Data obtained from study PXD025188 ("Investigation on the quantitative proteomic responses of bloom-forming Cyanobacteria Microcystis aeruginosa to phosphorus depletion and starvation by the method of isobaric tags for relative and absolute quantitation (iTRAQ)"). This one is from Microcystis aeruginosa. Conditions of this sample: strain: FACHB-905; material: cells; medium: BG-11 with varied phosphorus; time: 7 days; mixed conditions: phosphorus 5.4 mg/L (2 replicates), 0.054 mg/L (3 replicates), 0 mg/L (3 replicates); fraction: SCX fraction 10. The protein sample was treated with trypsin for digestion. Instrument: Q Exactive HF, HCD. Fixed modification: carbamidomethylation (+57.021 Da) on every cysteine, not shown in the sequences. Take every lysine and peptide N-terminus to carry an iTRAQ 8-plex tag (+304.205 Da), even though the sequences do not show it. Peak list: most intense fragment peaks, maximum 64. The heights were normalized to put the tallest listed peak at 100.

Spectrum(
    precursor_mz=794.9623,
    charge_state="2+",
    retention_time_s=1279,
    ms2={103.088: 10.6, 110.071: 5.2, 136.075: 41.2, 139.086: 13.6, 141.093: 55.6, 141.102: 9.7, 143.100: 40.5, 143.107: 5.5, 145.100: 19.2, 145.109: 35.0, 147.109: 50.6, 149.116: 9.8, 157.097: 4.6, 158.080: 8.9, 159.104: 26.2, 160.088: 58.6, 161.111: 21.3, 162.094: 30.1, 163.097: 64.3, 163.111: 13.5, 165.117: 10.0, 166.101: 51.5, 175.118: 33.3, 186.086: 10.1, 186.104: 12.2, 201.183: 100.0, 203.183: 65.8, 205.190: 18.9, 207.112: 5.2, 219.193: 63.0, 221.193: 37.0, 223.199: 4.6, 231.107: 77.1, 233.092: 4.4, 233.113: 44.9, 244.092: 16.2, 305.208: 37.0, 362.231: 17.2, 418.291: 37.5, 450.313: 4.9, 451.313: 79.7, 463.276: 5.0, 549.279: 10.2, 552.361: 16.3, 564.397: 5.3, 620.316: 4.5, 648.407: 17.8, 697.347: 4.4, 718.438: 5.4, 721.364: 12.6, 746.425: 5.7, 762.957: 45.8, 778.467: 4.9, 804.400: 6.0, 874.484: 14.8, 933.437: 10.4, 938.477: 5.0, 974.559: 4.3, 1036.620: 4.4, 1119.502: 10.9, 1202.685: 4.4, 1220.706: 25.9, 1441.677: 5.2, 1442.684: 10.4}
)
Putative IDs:
1. GTM[Oxidation]SLQVTK, 90%
Modifications: oxidation on M3
Theoretical neutral mass: 1587.9116 Da
Precursor error: -0.9 ppm
Bond coverage: 6 of 8
Precursor neutral mass: 1587.910 Da
Residues whose order the peaks leave open: M3-S4, L5-Q6
Fragment ions: tag ion 305.21, b1+ 362.23, y1+ 451.31, b2+ 463.28, y2+ 552.36, b4+ 697.35, b5-CH4SO+ 746.43, precursor-CH4SO++ 762.96, b6-CH4SO+ 874.48, b6+ 938.48